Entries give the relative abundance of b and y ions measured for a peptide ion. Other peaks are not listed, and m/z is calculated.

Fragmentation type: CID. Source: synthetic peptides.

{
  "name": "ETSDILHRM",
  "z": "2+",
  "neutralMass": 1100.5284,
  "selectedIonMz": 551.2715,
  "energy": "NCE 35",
  "mzs": [231.098, 306.159, 318.130, 335.197, 392.710, 433.157, 436.226, 443.218, 476.746, 486.750, 556.302, 659.325, 669.386, 784.413, 796.384, 871.445, 952.485, 972.493],
  "intensities": [4, 47, 2, 13, 9, 15, 52, 67, 100, 32, 32, 12, 49, 10, 24, 24, 7, 5],
  "annotation": ["b2", "y2", "b3", "y5(2+)", "y6(2+)", "b4", "y7(2+)", "y3", "b8(2+)", "y8(2+)", "y4", "b6", "y5", "y6", "b7", "y7", "b8", "y8"]
}

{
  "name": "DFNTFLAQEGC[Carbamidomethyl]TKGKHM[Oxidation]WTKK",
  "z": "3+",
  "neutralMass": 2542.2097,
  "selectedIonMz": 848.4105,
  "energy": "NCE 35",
  "mzs": [263.103, 275.208, 355.189, 376.255, 377.146, 423.718, 478.193, 487.766, 516.276, 562.335, 580.324, 625.262, 709.370, 738.346, 739.374, 785.354, 809.383, 867.924, 903.443, 917.931, 937.441, 959.985, 974.524, 991.448, 1031.546, 1033.519, 1066.484, 1084.043, 1084.488, 1123.505, 1135.012, 1141.064, 1159.641, 1199.059, 1214.599, 1260.688, 1283.536, 1384.584, 1420.719, 1477.740, 1512.679, 1569.700, 1697.795],
  "intensities": [4, 1, 3, 2, 4, 6, 9, 2, 4, 10, 6, 5, 6, 7, 30, 22, 12, 10, 72, 6, 5, 100, 6, 4, 5, 71, 10, 41, 41, 3, 2, 32, 1, 9, 1, 1, 1, 1, 1, 1, 1, 1, 1],
  "annotation": ["b2", "y2", "y5(2+)", "y3", "b3", "y6(2+)", "b4", "y7(2+)", "y8(2+)", "y4", "y9(2+)", "b5", "y5", "b6", "y12(2+)", "b14(2+)", "b7", "y14(2+)", "y15(2+)", "b16(2+)", "b8", "y16(2+)", "y7", "b17(2+)", "y8", "y17(2+)", "b9", "y18(2+)", "b18(2+)", "b10", "b19(2+)", "y19(2+)", "y9", "b20(2+)", "y20(2+)", "y10", "b11", "b12", "y11", "y12", "b13", "b14", "b15"]
}

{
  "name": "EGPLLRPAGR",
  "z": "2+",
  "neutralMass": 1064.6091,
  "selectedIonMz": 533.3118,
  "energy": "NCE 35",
  "mzs": [175.119, 187.071, 232.140, 278.669, 284.124, 303.178, 335.211, 382.227, 391.753, 397.208, 400.230, 440.280, 446.256, 468.791, 510.292, 556.331, 666.393, 669.415, 763.446, 782.500, 834.483, 879.552, 891.505, 936.574],
  "intensities": [2, 1, 1, 1, 1, 1, 2, 1, 1, 1, 13, 5, 1, 100, 4, 1, 4, 1, 1, 1, 1, 1, 6, 2],
  "annotation": ["y1", "b2", "y2", "y5(2+)", "b3", "y3", "y6(2+)", "b7(2+)", "y7(2+)", "b4", "y4", "y8(2+)", "b9(2+)", "y9(2+)", "b5", "y5", "b6", "y6", "b7", "y7", "b8", "y8", "b9", "y9"]
}

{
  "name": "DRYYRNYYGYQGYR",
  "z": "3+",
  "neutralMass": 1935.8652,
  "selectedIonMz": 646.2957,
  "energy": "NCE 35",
  "mzs": [198.106, 218.103, 262.135, 272.135, 338.182, 372.177, 377.685, 395.204, 434.707, 435.199, 453.709, 516.238, 523.262, 535.241, 597.770, 598.262, 626.281, 670.313, 686.326, 707.812, 743.347, 751.844, 754.363, 771.842, 800.352, 833.376, 868.406, 881.884, 906.410, 911.426, 1031.469, 1069.474, 1183.517, 1194.533, 1251.554, 1339.618],
  "intensities": [1, 1, 4, 7, 23, 2, 13, 18, 18, 18, 5, 13, 23, 6, 6, 17, 35, 9, 20, 15, 100, 21, 7, 16, 51, 89, 52, 73, 29, 2, 2, 10, 8, 1, 1, 1],
  "annotation": ["y3(2+)", "b3(2+)", "y4(2+)", "b2", "y2", "y6(2+)", "b5(2+)", "y3", "b6(2+)", "b3", "y7(2+)", "b7(2+)", "y4", "y8(2+)", "b8(2+)", "b4", "b9(2+)", "y10(2+)", "y5", "b10(2+)", "y6", "y11(2+)", "b5", "b11(2+)", "b12(2+)", "y12(2+)", "b6", "b13(2+)", "y7", "y13(2+)", "b7", "y8", "y9", "b8", "b9", "y10"]
}

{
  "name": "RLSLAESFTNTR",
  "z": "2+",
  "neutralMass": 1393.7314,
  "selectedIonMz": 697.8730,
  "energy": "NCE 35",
  "mzs": [270.192, 276.167, 357.224, 363.182, 379.214, 390.210, 463.222, 470.309, 491.257, 503.272, 541.346, 560.293, 563.280, 610.817, 638.326, 670.388, 725.358, 757.420, 854.400, 904.489, 925.437, 1005.536, 1038.521, 1119.579, 1125.553, 1220.627, 1238.638],
  "intensities": [6, 49, 9, 11, 5, 9, 4, 20, 12, 5, 31, 8, 6, 21, 20, 100, 77, 16, 11, 41, 15, 32, 14, 64, 26, 24, 44],
  "annotation": ["b2", "y2", "b3", "y6(2+)", "b7(2+)", "y3", "y8(2+)", "b4", "y4", "b9(2+)", "b5", "b10(2+)", "y10(2+)", "b11(2+)", "y5", "b6", "y6", "b7", "y7", "b8", "y8", "b9", "y9", "b10", "y10", "b11", "y11"]
}

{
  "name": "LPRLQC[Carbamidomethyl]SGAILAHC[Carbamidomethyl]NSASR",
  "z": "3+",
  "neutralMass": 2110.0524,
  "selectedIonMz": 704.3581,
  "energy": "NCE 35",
  "mzs": [211.144, 262.151, 333.188, 367.245, 384.713, 416.180, 420.220, 428.229, 451.698, 456.740, 480.329, 492.258, 508.241, 534.263, 548.800, 564.783, 600.301, 605.342, 608.388, 628.812, 640.861, 672.328, 752.343, 768.419, 789.406, 816.372, 831.353, 846.427, 855.451, 872.914, 889.943, 902.390, 912.472, 925.462, 950.965, 968.978, 983.509, 999.491, 1015.474, 1096.593, 1128.558, 1199.595, 1209.677, 1280.714, 1343.648],
  "intensities": [2, 4, 4, 5, 4, 34, 5, 9, 11, 7, 7, 40, 28, 30, 53, 12, 8, 23, 18, 17, 17, 100, 5, 5, 10, 16, 93, 60, 12, 10, 16, 65, 31, 11, 4, 30, 32, 13, 32, 29, 8, 1, 18, 20, 1],
  "annotation": ["b2", "y2", "y3", "b3", "b6(2+)", "y7(2+)", "y4", "b7(2+)", "y8(2+)", "b8(2+)", "b4", "b9(2+)", "y9(2+)", "y5", "b10(2+)", "y10(2+)", "y11(2+)", "b11(2+)", "b5", "y12(2+)", "b12(2+)", "y13(2+)", "y14(2+)", "b6", "b14(2+)", "y15(2+)", "y7", "b15(2+)", "b7", "y16(2+)", "b16(2+)", "y8", "b8", "b17(2+)", "y17(2+)", "b18(2+)", "b9", "y18(2+)", "y9", "b10", "y10", "y11", "b11", "b12", "y13"]
}

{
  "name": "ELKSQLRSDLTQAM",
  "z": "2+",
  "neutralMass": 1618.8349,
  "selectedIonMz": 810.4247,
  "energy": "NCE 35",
  "mzs": [243.134, 349.154, 371.229, 428.256, 450.202, 458.261, 461.227, 529.285, 563.286, 585.828, 586.320, 625.314, 636.351, 678.313, 689.361, 699.404, 700.381, 735.899, 745.903, 765.345, 855.505, 921.446, 942.537, 1034.530, 1057.564, 1162.589, 1170.648, 1249.620, 1271.695, 1377.715, 1399.754, 1490.800],
  "intensities": [3, 3, 4, 4, 8, 10, 3, 100, 15, 5, 8, 26, 15, 6, 27, 11, 50, 83, 44, 14, 14, 19, 7, 16, 36, 11, 30, 33, 13, 1, 2, 1],
  "annotation": ["b2", "y3", "b3", "b7(2+)", "y4", "b4", "y8(2+)", "b9(2+)", "y5", "b10(2+)", "b5", "y11(2+)", "b11(2+)", "y6", "y12(2+)", "b6", "b12(2+)", "b13(2+)", "y13(2+)", "y7", "b7", "y8", "b8", "y9", "b9", "y10", "b10", "y11", "b11", "y12", "b12", "y13"]
}

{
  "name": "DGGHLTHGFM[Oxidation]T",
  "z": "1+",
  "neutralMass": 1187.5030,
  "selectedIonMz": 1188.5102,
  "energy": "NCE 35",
  "mzs": [367.136, 414.169, 471.191, 480.220, 581.268, 608.250, 709.297, 718.327, 775.348, 822.381, 922.417, 959.440, 1016.462, 1069.452, 1073.483],
  "intensities": [2, 1, 1, 6, 11, 31, 30, 45, 23, 18, 71, 11, 15, 56, 100],
  "annotation": ["b4", "y3", "y4", "b5", "b6", "y5", "y6", "b7", "b8", "y7", "b9", "y8", "y9", "b10", "y10"]
}

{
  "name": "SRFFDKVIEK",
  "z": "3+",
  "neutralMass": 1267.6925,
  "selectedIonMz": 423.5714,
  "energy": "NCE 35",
  "mzs": [122.574, 138.581, 147.113, 195.123, 196.108, 244.140, 244.658, 276.155, 308.705, 327.156, 366.219, 389.239, 391.203, 391.209, 439.753, 440.737, 488.308, 497.279, 513.287, 538.277, 561.801, 591.338, 616.403, 653.304, 731.430, 781.399, 878.498, 880.468, 993.552, 1025.567],
  "intensities": [1, 1, 25, 3, 1, 17, 16, 17, 49, 2, 6, 85, 22, 22, 1, 54, 98, 38, 6, 42, 35, 2, 8, 100, 4, 27, 1, 7, 1, 1],
  "annotation": ["b2(2+)", "y2(2+)", "y1", "y3(2+)", "b3(2+)", "b2", "y4(2+)", "y2", "y5(2+)", "b5(2+)", "y6(2+)", "y3", "b6(2+)", "b3", "y7(2+)", "b7(2+)", "y4", "b8(2+)", "y8(2+)", "b4", "b9(2+)", "y9(2+)", "y5", "b5", "y6", "b6", "y7", "b7", "b8", "y8"]
}